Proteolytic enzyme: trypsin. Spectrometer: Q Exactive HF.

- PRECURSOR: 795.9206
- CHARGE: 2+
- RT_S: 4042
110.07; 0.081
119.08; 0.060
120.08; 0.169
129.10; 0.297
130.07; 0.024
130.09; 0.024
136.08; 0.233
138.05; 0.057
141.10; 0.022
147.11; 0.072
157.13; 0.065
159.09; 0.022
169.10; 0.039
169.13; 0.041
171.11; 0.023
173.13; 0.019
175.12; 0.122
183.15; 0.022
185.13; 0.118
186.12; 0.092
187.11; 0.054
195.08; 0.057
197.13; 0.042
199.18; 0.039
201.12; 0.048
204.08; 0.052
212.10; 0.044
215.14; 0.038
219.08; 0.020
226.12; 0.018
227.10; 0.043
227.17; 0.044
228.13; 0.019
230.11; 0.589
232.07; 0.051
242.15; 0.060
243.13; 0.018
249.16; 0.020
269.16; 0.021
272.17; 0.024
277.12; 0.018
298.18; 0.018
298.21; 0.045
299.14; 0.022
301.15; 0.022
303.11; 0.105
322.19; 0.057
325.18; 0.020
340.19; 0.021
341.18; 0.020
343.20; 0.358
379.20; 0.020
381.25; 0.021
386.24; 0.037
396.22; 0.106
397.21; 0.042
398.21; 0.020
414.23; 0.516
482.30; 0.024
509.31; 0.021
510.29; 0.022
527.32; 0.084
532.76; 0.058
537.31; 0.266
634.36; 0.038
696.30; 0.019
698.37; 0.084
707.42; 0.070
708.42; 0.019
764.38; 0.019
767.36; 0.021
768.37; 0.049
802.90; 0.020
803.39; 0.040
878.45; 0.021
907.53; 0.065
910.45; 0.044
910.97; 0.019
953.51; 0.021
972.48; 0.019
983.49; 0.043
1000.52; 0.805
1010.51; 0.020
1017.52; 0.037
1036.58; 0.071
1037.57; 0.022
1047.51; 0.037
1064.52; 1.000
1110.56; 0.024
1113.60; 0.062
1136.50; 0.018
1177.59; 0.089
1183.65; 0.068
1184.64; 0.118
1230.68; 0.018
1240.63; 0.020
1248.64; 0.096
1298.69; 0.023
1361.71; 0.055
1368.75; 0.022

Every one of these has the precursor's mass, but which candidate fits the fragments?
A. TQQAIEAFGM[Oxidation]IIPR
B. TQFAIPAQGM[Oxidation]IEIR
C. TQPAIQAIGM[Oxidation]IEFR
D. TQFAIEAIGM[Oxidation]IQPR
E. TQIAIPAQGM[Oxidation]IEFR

Which one? E, TQIAIPAQGM[Oxidation]IEFR.

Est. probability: 99%
Marked peaks:
| m/z | ion |
|---|---|
| 175.12 | y1 |
| 322.19 | y2 |
| 768.37 | y6 |
| 1064.52 | y9 |
| 532.76 | y9++ |
| 1177.59 | y10 |
| 1248.64 | y11 |
| 1361.71 | y12 |
| 230.11 | b2 |
| 343.20 | b3 |
| 414.23 | b4 |
| 527.32 | b5 |
| 1000.52 | y9-CH4SO |
| 1113.60 | y10-CH4SO |
| 1184.64 | y11-CH4SO |
| 212.10 | b2-H2O |
| 325.18 | b3-H2O |
| 396.22 | b4-H2O |
| 397.21 | b4-NH3 |
| 509.31 | b5-H2O |
| 510.29 | b5-NH3 |
| 386.24 | a4 |
| 141.10 | internal PA-CO |
| 157.13 | internal IA-CO |
| 169.10 | internal PA |
| 185.13 | internal IA |
| 215.14 | internal IE-CO |
| 242.15 | internal QI |
| 243.13 | internal IE |
| 277.12 | internal EF |
| 298.21 | internal IAI |
| 120.08 | Imm-F |